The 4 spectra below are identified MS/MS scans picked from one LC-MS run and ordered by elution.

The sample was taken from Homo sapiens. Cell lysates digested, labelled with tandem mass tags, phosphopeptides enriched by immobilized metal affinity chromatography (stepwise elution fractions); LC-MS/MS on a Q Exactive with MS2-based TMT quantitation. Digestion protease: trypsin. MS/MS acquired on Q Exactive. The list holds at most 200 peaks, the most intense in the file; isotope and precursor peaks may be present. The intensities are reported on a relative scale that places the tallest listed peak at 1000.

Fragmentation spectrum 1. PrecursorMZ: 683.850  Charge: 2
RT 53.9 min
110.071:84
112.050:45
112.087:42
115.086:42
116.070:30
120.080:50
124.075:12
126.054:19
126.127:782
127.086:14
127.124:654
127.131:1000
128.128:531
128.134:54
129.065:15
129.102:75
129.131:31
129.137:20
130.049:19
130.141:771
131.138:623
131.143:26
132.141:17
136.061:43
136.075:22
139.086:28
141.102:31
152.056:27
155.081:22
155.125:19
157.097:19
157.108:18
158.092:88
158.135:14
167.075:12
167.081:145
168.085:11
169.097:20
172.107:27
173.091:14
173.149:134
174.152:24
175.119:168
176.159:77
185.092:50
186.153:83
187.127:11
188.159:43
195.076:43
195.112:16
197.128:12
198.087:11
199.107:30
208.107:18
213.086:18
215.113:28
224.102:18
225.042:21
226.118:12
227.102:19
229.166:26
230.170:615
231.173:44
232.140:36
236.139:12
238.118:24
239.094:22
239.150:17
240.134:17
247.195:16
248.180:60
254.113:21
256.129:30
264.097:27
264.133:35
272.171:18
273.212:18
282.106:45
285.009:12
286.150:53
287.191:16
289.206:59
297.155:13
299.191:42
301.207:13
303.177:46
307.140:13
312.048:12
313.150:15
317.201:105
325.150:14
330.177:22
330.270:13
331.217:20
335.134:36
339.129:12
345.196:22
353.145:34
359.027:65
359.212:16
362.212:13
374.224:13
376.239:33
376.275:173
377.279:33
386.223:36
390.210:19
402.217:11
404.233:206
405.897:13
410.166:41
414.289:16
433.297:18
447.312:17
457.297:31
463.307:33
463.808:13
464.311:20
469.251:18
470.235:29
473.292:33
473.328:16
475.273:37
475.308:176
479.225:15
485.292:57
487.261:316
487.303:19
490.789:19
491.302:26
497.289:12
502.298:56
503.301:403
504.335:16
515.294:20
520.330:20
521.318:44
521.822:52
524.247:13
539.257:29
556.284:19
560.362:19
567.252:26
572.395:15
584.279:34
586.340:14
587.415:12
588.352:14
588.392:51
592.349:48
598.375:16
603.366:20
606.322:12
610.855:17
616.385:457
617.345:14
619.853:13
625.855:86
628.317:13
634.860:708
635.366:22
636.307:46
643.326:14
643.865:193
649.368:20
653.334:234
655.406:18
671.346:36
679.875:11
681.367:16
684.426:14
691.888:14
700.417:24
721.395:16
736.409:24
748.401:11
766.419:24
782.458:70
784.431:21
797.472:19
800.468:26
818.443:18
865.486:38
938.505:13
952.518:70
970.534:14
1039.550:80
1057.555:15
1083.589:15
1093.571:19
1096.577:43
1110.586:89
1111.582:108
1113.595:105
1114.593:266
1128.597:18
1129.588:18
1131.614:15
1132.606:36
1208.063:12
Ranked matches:
- [+229.1629]-SSVLPS[+79.9663]PSAGR - confident
Calculated mass: 1365.6856 Da
Assigned peaks: 175.119 = y1 | 232.140 = y2 | 303.177 = y3 | 390.210 = y4 | 487.261 = y5 | 317.201 = b1 | 404.233 = b2 | 503.301 = b3 | 616.385 = b4 | 157.108 = y1-H2O | 158.092 = y1-NH3 | 215.113 = y2-NH3 | 286.150 = y3-NH3 | 469.251 = y5-H2O | 470.235 = y5-NH3 | 556.284 = y6-H3PO4 | 653.334 = y7-H3PO4 | 766.419 = y8-H3PO4 | 865.486 = y9-H3PO4 | 952.518 = y10-H3PO4 | 386.223 = b2-H2O | 485.292 = b3-H2O | 598.375 = b4-H2O | 782.458 = b6-H3PO4 | 289.206 = a1 | 376.239 = a2 | 475.308 = a3 | 588.392 = a4 | 634.860 = p-H3PO4^2 | 129.065 = internal AG | 157.097 = internal PS-CO | 167.081 = internal PS-H2O | 185.092 = internal PS | 238.118 = internal PSA-H2O | 256.129 = internal PSA | 313.150 = internal PSAG | 112.087 = immonium R-NH3 | 230.170 = intact tag | 126.127 = reporter | 127.124 = reporter | 127.131 = reporter | 128.128 = reporter | 128.134 = reporter | 129.131 = reporter | 129.137 = reporter | 130.141 = reporter | 131.138 = reporter | 131.143 = reporter | 132.141 = reporter iso1 | 168.085 = internal PS-H2O iso1 | 231.173 = intact tag iso1 | 635.366 = p-H3PO4^2 iso1

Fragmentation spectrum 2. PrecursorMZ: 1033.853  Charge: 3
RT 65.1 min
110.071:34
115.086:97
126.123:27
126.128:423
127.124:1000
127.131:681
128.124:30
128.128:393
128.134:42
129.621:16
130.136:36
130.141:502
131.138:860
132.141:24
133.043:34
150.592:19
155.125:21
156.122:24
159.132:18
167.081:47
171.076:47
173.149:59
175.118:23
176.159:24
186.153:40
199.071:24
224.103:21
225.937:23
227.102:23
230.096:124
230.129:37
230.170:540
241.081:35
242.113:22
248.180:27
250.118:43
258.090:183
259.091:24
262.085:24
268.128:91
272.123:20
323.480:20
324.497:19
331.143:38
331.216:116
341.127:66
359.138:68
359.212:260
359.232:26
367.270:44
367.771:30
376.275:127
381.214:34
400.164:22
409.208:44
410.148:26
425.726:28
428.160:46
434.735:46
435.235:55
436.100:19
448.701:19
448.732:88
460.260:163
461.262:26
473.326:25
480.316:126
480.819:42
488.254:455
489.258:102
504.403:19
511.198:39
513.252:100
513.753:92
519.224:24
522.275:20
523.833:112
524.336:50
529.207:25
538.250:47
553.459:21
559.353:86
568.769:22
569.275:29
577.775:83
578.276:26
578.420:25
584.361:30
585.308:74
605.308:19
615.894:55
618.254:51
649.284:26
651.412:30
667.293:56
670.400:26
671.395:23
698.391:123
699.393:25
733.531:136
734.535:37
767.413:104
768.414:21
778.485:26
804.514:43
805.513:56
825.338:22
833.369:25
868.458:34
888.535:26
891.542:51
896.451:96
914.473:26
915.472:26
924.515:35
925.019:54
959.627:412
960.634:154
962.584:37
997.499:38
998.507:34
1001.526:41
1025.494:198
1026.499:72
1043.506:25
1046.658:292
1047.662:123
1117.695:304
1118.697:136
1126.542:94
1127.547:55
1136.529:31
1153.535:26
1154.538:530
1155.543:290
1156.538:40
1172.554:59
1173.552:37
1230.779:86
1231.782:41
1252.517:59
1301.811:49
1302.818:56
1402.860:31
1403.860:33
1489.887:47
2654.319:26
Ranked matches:
- [+229.1629]-EEPLS[+79.9663]EEEPC[+57.0215]TSTAIASPEK[+229.1629]K[+229.1629] - confident
Calculated mass: 3098.5339 Da
Assigned peaks: 376.275 = y1 | 733.531 = y2 | 367.270 = y2^2 | 959.627 = y4 | 480.316 = y4^2 | 1046.658 = y5 | 523.833 = y5^2 | 1117.695 = y6 | 559.353 = y6^2 | 1230.779 = y7 | 615.894 = y7^2 | 1301.811 = y8 | 651.412 = y8^2 | 1402.860 = y9 | 1489.887 = y10 | 924.515 = y13^2 | 359.212 = b1 | 488.254 = b2 | 585.308 = b3 | 698.391 = b4 | 1252.517 = b8 | 767.413 = b5-H3PO4 | 896.451 = b6-H3PO4 | 1025.494 = b7-H3PO4 | 1154.538 = b8-H3PO4 | 331.216 = a1 | 460.260 = a2 | 670.400 = a4 | 227.102 = internal EP | 230.096 = internal PC[+57.0215]-CO | 241.081 = internal EE-H2O | 258.090 = internal PC[+57.0215] | 259.091 = internal EE | 262.085 = internal C[+57.0215]T | 341.127 = internal PC[+57.0215]T-H2O | 359.138 = internal PC[+57.0215]T | 584.361 = internal PEK[+229.1629] | 618.254 = internal PC[+57.0215]TSTA | 671.395 = internal SPEK[+229.1629] | 133.043 = immonium C(cam) | 230.170 = intact tag | 126.123 = reporter | 126.128 = reporter | 127.124 = reporter | 127.131 = reporter | 128.124 = reporter | 128.128 = reporter | 128.134 = reporter | 130.136 = reporter | 130.141 = reporter | 131.138 = reporter | 132.141 = reporter iso1 | 367.771 = y2^2 iso1 | 461.262 = a2 iso1 | 480.819 = y4^2 iso1 | 489.258 = b2 iso1 | 524.336 = y5^2 iso1 | 699.393 = b4 iso1 | 734.535 = y2 iso1 | 768.414 = b5-H3PO4 iso1 | 925.019 = y13^2 iso1 | 960.634 = y4 iso1 | 1026.499 = b7-H3PO4 iso1 | 1047.662 = y5 iso1 | 1118.697 = y6 iso1 | 1155.543 = b8-H3PO4 iso1 | 1156.538 = b8-H3PO4 iso2 | 1231.782 = y7 iso1 | 1302.818 = y8 iso1 | 1403.860 = y9 iso1

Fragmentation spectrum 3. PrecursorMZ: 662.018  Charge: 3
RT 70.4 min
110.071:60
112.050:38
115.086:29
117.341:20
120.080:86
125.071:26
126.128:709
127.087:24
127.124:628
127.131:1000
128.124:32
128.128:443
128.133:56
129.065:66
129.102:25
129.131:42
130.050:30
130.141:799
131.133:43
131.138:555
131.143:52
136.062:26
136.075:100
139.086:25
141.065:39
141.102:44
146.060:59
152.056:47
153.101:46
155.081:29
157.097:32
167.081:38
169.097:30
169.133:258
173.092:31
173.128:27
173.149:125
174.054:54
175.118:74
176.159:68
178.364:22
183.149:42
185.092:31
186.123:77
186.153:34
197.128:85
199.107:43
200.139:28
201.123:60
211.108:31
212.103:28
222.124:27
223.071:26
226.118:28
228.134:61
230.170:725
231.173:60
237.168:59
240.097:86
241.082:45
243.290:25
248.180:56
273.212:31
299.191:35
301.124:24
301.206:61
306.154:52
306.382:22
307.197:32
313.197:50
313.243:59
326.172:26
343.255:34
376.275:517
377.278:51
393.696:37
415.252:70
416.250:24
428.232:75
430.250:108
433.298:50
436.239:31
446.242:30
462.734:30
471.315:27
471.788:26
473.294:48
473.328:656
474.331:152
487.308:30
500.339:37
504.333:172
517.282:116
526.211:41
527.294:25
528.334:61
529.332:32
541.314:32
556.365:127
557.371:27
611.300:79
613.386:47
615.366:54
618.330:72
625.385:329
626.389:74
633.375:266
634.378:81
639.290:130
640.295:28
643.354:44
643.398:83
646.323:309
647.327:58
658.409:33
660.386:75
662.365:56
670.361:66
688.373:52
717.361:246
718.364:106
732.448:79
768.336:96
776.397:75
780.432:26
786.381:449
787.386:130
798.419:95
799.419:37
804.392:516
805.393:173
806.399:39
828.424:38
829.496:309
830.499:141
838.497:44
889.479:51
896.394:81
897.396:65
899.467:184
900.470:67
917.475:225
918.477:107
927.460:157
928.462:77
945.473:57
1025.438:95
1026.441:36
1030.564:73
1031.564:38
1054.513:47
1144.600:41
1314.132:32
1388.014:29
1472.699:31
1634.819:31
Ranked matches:
- [+229.1629]-AESEASLLNVST[+79.9663]PK[+229.1629] - probable
- [+229.1629]-AESEASLLNVS[+79.9663]TPK[+229.1629] - unlikely
The site of the modification is ambiguous.
Calculated mass: 1983.0331 Da
Assigned peaks under the best match: 376.275 = y1 | 473.328 = y2 | 237.168 = y2^2 | 301.206 = b1 | 430.250 = b2 | 517.282 = b3 | 646.323 = b4 | 717.361 = b5 | 804.392 = b6 | 917.475 = b7 | 1030.564 = b8 | 1144.600 = b9 | 556.365 = y3-H3PO4 | 643.398 = y4-H3PO4 | 786.381 = b6-H2O | 899.467 = b7-H2O | 273.212 = a1 | 618.330 = a4 | 776.397 = a6 | 889.479 = a7 | 230.170 = intact tag | 126.128 = reporter | 127.124 = reporter | 127.131 = reporter | 128.124 = reporter | 128.128 = reporter | 128.133 = reporter | 129.131 = reporter | 130.141 = reporter | 131.133 = reporter | 131.138 = reporter | 131.143 = reporter | 231.173 = intact tag iso1 | 377.278 = y1 iso1 | 474.331 = y2 iso1 | 557.371 = y3-H3PO4 iso1 | 647.327 = b4 iso1 | 718.364 = b5 iso1 | 787.386 = b6-H2O iso1 | 805.393 = b6 iso1 | 806.399 = b6 iso2 | 900.470 = b7-H2O iso1 | 918.477 = b7 iso1 | 1031.564 = b8 iso1

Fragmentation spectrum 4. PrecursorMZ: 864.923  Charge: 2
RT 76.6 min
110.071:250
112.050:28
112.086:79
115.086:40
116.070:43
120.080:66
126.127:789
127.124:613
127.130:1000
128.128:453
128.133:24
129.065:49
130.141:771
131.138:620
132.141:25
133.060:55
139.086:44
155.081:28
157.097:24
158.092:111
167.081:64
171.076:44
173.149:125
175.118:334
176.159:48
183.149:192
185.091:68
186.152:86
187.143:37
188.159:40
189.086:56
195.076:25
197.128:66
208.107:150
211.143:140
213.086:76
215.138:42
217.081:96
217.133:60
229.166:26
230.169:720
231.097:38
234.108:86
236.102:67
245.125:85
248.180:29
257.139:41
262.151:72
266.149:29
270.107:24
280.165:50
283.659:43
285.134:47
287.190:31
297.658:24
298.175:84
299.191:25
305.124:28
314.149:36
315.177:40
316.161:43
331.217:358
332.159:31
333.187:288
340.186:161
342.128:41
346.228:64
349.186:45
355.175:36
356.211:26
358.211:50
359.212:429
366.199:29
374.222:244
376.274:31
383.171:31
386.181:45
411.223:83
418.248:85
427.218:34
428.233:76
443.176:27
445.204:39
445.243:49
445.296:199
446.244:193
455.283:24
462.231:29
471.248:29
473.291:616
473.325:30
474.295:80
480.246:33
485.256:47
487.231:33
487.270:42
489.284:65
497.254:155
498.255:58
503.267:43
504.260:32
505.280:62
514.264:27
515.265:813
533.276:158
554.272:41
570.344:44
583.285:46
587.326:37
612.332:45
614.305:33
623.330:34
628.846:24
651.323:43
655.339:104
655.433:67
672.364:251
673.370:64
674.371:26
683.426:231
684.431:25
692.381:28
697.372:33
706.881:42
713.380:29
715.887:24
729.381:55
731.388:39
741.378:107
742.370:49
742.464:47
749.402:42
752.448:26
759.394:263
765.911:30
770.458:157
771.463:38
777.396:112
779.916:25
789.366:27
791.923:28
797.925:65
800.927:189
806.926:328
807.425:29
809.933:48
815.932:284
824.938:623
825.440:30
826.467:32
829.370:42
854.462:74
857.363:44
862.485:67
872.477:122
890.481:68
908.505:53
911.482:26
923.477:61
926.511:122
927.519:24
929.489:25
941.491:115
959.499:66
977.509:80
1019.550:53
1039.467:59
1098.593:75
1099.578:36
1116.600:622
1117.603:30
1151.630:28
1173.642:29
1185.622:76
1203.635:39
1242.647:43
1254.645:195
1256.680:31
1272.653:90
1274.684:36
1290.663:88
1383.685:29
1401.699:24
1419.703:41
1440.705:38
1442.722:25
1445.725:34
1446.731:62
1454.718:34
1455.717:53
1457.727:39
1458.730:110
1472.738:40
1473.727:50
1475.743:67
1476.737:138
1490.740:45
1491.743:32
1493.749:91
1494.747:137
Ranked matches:
- [+229.1629]-ESS[+79.9663]PFLSPLEASR - confident
Calculated mass: 1727.8334 Da
Assigned peaks: 175.118 = y1 | 262.151 = y2 | 333.187 = y3 | 462.231 = y4 | 672.364 = y6 | 759.394 = y7 | 872.477 = y8 | 1019.550 = y9 | 1116.600 = y10 | 359.212 = b1 | 446.244 = b2 | 857.363 = b5 | 158.092 = y1-NH3 | 245.125 = y2-NH3 | 315.177 = y3-H2O | 316.161 = y3-NH3 | 445.204 = y4-NH3 | 655.339 = y6-NH3 | 742.370 = y7-NH3 | 854.462 = y8-H2O | 1098.593 = y10-H2O | 1099.578 = y10-NH3 | 1185.622 = y11-H3PO4 | 1272.653 = y12-H3PO4 | 428.233 = b2-H2O | 515.265 = b3-H3PO4 | 959.499 = b7-H3PO4 | 1039.467 = b7-H2O | 331.217 = a1 | 418.248 = a2 | 829.370 = a5 | 815.932 = p-H3PO4^2 | 280.165 = internal LSP-H2O | 298.175 = internal LSP | 340.186 = internal PLE | 358.211 = internal PFL | 411.223 = internal PLEA | 427.218 = internal SPLE | 445.243 = internal PFLS | 498.255 = internal PLEAS | 112.086 = immonium R-NH3 | 120.080 = immonium F | 230.169 = intact tag | 126.127 = reporter | 127.124 = reporter | 127.130 = reporter | 128.128 = reporter | 128.133 = reporter | 130.141 = reporter | 131.138 = reporter | 132.141 = reporter iso1 | 673.370 = y6 iso1 | 674.371 = y6 iso2 | 1117.603 = y10 iso1